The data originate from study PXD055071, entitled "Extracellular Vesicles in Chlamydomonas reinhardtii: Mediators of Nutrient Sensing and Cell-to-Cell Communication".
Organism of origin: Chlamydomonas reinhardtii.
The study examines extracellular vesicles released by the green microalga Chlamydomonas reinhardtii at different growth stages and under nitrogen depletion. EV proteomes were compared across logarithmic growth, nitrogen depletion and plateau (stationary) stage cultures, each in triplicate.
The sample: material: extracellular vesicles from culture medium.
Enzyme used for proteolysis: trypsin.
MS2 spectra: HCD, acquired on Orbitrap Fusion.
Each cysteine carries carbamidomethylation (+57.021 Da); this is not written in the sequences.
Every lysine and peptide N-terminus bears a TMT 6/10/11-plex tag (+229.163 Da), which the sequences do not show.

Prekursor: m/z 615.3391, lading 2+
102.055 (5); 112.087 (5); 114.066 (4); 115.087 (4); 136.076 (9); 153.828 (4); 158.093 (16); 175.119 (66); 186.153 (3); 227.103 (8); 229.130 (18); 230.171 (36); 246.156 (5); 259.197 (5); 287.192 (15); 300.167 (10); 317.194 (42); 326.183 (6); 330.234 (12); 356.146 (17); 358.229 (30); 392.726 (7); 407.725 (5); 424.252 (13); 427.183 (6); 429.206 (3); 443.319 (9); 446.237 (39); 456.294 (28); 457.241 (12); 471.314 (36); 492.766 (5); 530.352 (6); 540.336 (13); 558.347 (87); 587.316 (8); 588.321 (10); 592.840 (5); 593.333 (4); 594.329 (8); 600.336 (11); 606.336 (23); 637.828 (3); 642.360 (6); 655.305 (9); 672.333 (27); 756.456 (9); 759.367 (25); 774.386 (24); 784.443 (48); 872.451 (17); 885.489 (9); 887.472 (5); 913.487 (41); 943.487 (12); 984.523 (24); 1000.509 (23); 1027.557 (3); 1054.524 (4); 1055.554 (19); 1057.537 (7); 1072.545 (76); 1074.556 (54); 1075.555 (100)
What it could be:
  GALSPEEAAR [confident, 99%]
Monoisotopic mass: 1228.6615 Da
Precursor mass error: +1.8 ppm
Intensity explained: 62%
Backbone bonds with an ion: 8 of 9
Protein match: YdbS-like PH domain-containing protein (CHLRE_01g025350v5, A0A2K3E6F2)
Observed mass: 1228.664 Da
Order taken from the database: P5-E6
Ion assignments:
imm. E: 102.06
imm. R-NH3: 112.09
y1-NH3: 158.09
y1: 175.12
int(PE): 227.10
y2-NH3: 229.13
whole tag: 230.17
y2: 246.16
a1: 259.20
b1: 287.19
y3-NH3: 300.17
y3: 317.19
a2: 330.23
int(PEE): 356.15
b2: 358.23
int(PEEA): 427.18
y4-NH3: 429.21
a3: 443.32
y4: 446.24
b3: 471.31
a4: 530.35
b4-H2O: 540.34
b4: 558.35
prec-H2O^2+: 606.34
y6-NH3: 655.31
y6: 672.33
y7: 759.37
b6: 784.44
y8: 872.45
a7: 885.49
b7: 913.49
y9: 943.49
b8: 984.52
b9: 1055.55